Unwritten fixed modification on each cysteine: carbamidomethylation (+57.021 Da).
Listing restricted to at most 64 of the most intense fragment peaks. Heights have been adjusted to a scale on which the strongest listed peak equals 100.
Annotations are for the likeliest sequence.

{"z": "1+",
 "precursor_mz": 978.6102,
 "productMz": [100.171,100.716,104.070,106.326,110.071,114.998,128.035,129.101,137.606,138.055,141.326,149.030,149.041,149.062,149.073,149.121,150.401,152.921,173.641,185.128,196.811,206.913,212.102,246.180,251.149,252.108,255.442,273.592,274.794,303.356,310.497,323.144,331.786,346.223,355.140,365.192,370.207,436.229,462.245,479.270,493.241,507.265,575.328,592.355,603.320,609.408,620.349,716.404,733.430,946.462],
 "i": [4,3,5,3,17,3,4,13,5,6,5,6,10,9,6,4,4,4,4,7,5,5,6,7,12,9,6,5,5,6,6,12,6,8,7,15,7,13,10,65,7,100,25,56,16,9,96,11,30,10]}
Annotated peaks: 246.180 [y2], 609.408 [y5], 185.128 [b2], 370.207 [b4], 507.265 [b5], 620.349 [b6], 733.430 [b7], 603.320 [b6-NH3], 716.404 [b7-NH3], 479.270 [a5], 592.355 [a6], 251.149 [int HL], 252.108 [int NH], 323.144 [int ANH], 365.192 [int NHL], 436.229 [int LANH], 110.071 [H immonium]
Suggested sequence: ALANHLIKV (0.98)
Molecular formula: C45H79N13O11
Theoretical neutral mass: 977.6022 Da
Error: +0.7 ppm
Explained intensity: 69%
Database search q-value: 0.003
Neutral mass: 977.603 Da
Residues whose order the peaks leave open: A1-L2, A3-N4, K8-V9

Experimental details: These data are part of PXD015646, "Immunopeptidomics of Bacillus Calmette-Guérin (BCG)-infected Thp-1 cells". Conditions of this sample: organism: Homo sapiens infected with Mycobacterium bovis BCG; strain: THP-1; material: macrophage-like cells (PMA-differentiated); treatment: infection with BCG-GFP; extract: HLA class I-bound peptides (W6/32 immunoprecipitation); fraction: pooled odd HPLC fractions. The peptides under study were measured in the absence of a protease digestion step. Which instrument? Orbitrap Fusion Lumos.